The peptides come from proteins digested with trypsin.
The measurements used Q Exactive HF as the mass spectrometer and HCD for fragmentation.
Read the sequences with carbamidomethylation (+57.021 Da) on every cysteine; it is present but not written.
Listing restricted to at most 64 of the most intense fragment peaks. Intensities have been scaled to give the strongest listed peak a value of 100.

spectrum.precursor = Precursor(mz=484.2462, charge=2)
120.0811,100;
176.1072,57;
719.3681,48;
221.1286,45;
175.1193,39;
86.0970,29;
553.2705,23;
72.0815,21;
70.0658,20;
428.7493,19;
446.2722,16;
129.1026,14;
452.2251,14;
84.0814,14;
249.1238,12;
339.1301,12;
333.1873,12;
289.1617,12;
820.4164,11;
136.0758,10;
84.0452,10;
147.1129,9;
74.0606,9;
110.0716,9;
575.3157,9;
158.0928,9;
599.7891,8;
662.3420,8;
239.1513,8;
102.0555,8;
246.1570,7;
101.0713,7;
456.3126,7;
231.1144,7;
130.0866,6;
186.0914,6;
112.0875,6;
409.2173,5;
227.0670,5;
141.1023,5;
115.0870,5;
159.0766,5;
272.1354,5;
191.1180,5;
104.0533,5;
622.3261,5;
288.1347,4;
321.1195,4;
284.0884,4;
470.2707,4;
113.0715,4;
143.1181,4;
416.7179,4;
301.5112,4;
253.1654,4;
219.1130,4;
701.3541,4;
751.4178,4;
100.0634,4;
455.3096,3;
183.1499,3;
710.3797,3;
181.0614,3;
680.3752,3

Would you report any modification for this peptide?
No modification to report.

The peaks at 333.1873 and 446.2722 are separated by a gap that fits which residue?
The observed gap, 113.0849, agrees with the residue mass of leucine or isoleucine (L/I), 113.0841.

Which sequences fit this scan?
FTGSEIASR
Estimated confidence: firm

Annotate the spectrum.
imm. T 74.0606; imm. E-H2O 84.0452; imm. L/I 86.0970; imm. E 102.0555; imm. R-NH3 112.0875; imm. F 120.0811; y1-NH3 158.0928; internal TG 159.0766; y1 175.1193; a2 221.1286; b2-H2O 231.1144; b2 249.1238; b3-H2O 288.1347; y3 333.1873; y4 446.2722; y5 575.3157; y6 662.3420; y7-H2O 701.3541; y7 719.3681; y8 820.4164

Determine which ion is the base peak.
Peak at m/z 120.0811, assigned imm. F: the immonium ion of phenylalanine.

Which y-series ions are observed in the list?
y1, y3, y4, y5, y6, y7 and y8.